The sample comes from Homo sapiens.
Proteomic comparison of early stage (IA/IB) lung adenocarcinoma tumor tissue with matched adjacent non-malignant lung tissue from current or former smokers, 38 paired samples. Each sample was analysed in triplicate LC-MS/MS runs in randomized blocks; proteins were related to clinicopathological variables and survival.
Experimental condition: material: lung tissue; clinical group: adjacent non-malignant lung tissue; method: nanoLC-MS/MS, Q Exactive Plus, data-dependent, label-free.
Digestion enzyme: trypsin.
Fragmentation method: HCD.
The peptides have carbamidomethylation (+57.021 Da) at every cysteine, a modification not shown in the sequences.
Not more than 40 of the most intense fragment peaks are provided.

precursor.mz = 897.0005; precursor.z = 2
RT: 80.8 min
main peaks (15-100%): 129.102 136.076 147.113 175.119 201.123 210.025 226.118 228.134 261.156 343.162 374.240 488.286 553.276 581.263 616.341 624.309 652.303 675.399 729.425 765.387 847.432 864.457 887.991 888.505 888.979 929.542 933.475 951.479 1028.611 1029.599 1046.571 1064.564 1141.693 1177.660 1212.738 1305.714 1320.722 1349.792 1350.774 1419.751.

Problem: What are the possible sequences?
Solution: INN(deam)THALVSLLQNLNK (very likely, 95%)

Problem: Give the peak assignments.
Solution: 147.113 y1 | 261.156 y2 | 374.240 y3 | 488.286 y4 | 616.341 y5 | 729.425 y6 | 929.542 y8 | 1028.611 y9 | 1141.693 y10 | 1212.738 y11 | 1349.792 y12 | 675.399 y12++ | 228.134 b2 | 343.162 b3 | 581.263 b5 | 652.303 b6 | 765.387 b7 | 864.457 b8 | 951.479 b9 | 1064.564 b10 | 1177.660 b11 | 1305.714 b12 | 1419.751 b13 | 129.102 y1-H2O | 847.432 b8-NH3 | 933.475 b9-H2O | 1046.571 b10-H2O | 553.276 a5 | 624.309 a6 | 887.991 precursor-H2O++ | 201.123 SL internal

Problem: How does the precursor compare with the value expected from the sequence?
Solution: The mass error is +1.2 ppm, as the calculated m/z is 896.9994.

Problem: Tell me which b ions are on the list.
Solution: b2, b3, b5, b6, b7, b8, b9, b10, b11, b12 and b13.